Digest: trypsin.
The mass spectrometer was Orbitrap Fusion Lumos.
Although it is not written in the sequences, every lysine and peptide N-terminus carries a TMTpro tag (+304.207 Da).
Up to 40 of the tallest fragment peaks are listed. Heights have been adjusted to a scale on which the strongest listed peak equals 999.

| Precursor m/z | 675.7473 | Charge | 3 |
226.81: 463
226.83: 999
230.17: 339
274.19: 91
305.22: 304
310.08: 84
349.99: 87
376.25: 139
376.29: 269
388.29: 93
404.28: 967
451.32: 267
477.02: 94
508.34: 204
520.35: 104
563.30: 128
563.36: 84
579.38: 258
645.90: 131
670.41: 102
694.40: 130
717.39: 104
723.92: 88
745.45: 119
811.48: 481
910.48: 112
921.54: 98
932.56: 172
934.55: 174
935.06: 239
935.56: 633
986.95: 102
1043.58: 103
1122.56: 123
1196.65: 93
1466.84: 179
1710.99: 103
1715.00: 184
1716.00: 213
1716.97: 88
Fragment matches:
* 451.32 = y1
* 508.34 = y2
* 579.38 = y3
* 694.40 = y4
* 921.54 = y6
* 811.48 = y10++
* 404.28 = b1
* 723.92 = b8++
* 376.29 = a1
* 305.22 = whole tag
Leading candidate: VPNGKNLDAGK (99%)
Chemical formula: C71[13C]21H156N18[15N]6O25; Calculated monoisotopic mass: 2024.2200 Da; Mass error: +0.0 ppm; Intensity explained: 35%; Bonds covered: 6 of 10; Precursor neutral mass: 2024.220 Da; Stretches of unproven order: P2-K5, N6-L7